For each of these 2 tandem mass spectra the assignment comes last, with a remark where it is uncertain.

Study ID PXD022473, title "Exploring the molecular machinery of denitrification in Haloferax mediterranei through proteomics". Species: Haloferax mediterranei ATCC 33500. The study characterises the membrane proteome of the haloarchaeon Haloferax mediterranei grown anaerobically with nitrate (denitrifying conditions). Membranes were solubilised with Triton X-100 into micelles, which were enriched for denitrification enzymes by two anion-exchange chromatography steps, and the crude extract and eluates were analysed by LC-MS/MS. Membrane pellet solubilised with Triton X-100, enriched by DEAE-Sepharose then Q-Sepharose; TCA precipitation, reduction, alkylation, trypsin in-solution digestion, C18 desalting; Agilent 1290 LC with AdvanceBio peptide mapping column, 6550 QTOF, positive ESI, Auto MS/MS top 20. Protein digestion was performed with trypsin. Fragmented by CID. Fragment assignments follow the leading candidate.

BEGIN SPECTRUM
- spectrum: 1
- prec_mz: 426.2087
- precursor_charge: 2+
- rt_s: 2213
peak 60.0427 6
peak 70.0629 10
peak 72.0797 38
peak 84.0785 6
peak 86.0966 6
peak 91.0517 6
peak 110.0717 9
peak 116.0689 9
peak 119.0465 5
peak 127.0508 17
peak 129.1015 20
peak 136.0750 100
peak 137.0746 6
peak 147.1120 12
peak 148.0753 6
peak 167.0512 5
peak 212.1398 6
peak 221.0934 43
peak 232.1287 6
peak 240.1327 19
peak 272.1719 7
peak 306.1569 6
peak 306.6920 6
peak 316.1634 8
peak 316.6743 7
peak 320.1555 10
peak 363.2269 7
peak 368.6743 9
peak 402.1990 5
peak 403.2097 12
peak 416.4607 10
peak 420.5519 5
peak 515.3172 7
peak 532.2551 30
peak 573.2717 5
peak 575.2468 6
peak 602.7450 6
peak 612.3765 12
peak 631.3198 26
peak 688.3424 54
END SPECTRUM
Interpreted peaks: 136.0750 [Y immonium], 688.3424 [y6], 221.0934 [b2], 72.0797 [V immonium], 532.2551 [y4], 631.3198 [y5], 403.2097 [y3], 70.0629 [P immonium], 320.1555 [b3], 368.6743 [b6++], 116.0689 [y1], 316.1634 [y5++], 272.1719 [y2]
Assignment: YGVEMRP, 99%
PTMs: none
Mass error: +2.5 ppm
Intensity explained: 62%
Protein: Adhesin (znuA, I3R775)
Specificity: one end was not made by the enzyme

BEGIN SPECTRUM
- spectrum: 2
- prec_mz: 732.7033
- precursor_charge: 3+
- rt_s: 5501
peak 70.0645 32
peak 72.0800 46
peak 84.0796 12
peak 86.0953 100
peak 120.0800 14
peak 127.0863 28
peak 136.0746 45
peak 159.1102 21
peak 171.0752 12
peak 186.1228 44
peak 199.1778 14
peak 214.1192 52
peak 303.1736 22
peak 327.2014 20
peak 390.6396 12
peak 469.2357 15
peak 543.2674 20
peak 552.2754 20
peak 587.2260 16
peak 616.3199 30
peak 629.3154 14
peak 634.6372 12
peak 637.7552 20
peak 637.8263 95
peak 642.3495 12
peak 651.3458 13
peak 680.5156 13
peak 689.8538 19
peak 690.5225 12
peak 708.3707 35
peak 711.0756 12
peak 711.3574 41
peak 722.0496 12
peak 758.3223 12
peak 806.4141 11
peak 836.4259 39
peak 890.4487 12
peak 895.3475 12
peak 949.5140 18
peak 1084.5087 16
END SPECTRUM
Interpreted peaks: 86.0953 [L/I immonium], 214.1192 [b2], 72.0800 [V immonium], 136.0746 [Y immonium], 186.1228 [a2], 836.4259 [y8], 708.3707 [y6], 327.2014 [b3], 552.2754 [y4], 949.5140 [y9], 1084.5087 [b9], 120.0800 [F immonium], 651.3458 [y5], 642.3495 [y11++]
Assignment: NVIDENDIK(+43.01)YIGAGVFETR, 80%